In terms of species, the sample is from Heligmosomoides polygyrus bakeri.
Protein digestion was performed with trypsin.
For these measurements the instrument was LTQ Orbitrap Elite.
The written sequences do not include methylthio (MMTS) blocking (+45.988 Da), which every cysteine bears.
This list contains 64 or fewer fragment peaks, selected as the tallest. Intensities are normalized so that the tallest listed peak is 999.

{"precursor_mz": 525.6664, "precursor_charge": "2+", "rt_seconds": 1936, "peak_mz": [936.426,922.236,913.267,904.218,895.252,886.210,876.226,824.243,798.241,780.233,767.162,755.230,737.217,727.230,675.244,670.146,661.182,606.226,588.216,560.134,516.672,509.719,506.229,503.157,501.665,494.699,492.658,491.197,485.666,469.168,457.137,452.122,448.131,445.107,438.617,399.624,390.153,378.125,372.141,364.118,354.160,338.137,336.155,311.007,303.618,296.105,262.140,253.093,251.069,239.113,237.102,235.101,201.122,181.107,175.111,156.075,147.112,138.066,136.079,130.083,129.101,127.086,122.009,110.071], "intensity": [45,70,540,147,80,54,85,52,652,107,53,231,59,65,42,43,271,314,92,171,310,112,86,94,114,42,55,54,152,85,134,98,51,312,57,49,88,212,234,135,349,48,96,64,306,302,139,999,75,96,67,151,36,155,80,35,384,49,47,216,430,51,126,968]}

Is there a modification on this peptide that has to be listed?
The answer is no.

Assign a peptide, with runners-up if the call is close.
HDHTDCCK (99%)

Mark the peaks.
110.07: H immonium, 129.10: y1-H2O+, 147.11: y1+, 237.10: b4-H2O++, 239.11: int HT, 253.09: b2+, 303.62: b5++, 372.14: b3-H2O+, 390.15: b3+, 399.62: y6++, 445.11: y3+, 448.13: y7-H2O++, 457.14: y7++, 469.17: int DHTD, 491.20: b4+, 560.13: y4+, 588.22: b5-H2O+, 606.23: b5+, 661.18: y5+, 727.23: a6+, 737.22: b6-H2O+, 755.23: b6+, 780.23: y6-H2O+, 798.24: y6+, 876.23: a7+, 886.21: b7-H2O+, 895.25: y7-H2O+, 904.22: b7+, 913.27: y7+